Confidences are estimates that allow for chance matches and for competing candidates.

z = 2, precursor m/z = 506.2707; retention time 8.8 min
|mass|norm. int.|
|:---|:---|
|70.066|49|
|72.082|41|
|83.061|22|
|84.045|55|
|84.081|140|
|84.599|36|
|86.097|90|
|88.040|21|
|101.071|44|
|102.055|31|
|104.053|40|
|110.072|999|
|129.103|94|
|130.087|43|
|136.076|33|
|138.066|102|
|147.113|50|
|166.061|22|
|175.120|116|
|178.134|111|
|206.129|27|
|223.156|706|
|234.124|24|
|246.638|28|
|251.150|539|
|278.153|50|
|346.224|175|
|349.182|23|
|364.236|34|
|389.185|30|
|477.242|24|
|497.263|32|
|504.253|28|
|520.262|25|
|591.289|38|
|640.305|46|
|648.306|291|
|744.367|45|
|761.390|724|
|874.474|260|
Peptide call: HLLGSSQNR
ID confidence: firm, 99%
Mods: none; Formula: C41H70N16O14; Share of listed intensity explained: 79%; Bond coverage: 6 of 8; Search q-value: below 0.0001; Neutral mass: 1010.527 Da
Fragment ions: 84.045 -> immonium Q-NH3, 86.097 -> immonium L/I, 101.071 -> immonium Q, 110.072 -> immonium H, 175.120 -> y1, 223.156 -> a2, 251.150 -> b2, 346.224 -> b3-H2O, 364.236 -> b3, 497.263 -> parent-H2O++, 504.253 -> y4, 591.289 -> y5, 648.306 -> y6, 744.367 -> y7-NH3, 761.390 -> y7, 874.474 -> y8
Another precursor seems to contribute: ERPHEQVYQSSR, 3+, precursor 505.92. Ions: 349.182 -> y3, 477.242 -> y4, 520.262 -> b4, 640.305 -> y5

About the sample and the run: The proteins were cleaved with trypsin. These are HCD spectra.